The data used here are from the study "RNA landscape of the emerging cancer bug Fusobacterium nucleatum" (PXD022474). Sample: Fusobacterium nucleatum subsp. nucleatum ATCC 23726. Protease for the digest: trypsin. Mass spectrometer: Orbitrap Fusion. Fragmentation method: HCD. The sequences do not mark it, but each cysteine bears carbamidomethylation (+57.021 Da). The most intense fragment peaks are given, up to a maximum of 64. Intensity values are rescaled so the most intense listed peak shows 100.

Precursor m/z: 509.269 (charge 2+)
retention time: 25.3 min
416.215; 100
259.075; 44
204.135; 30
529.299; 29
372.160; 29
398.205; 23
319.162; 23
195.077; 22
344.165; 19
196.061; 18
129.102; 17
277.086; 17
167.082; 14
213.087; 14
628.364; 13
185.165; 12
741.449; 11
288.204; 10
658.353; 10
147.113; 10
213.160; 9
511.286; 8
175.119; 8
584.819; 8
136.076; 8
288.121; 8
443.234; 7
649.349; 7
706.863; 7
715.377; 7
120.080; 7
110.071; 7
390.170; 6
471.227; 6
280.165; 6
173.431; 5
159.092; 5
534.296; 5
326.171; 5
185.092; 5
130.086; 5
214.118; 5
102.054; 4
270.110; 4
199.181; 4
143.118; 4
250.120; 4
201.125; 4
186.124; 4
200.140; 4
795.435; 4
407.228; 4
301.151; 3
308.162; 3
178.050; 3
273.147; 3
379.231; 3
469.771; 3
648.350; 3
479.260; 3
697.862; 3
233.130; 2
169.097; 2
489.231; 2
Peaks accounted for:
102.054 → a1
129.102 → y1-H2O
130.086 → y1-NH3
147.113 → y1
185.165 → int(IV-CO)
186.124 → y2-H2O
204.135 → y2
213.087 → b2-CH4SO
213.160 → int(IV)
259.075 → b2-H2O
270.110 → int(PN(+0.98)G)
277.086 → b2
301.151 → y3-H2O
319.162 → y3
326.171 → b3-CH4SO
372.160 → b3-H2O
390.170 → b3
398.205 → y4-H2O
416.215 → y4
471.227 → b4-H2O
529.299 → y5
628.364 → y6
741.449 → y7
Candidate sequences:
1. EM(+15.99)IVLPN(+0.98)GK - 99%
Molecular formula: C44H76N10O15S
Calculated monoisotopic mass: 1016.5212 Da
Backbone bonds with an ion: 7 of 8
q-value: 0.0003
Protein: AMP-binding enzyme (HMPREF0397_1293, D5RDK8)
Residues: 406-414
Neutral mass: 1016.523 Da
Residues whose order the peaks leave open: E1-M2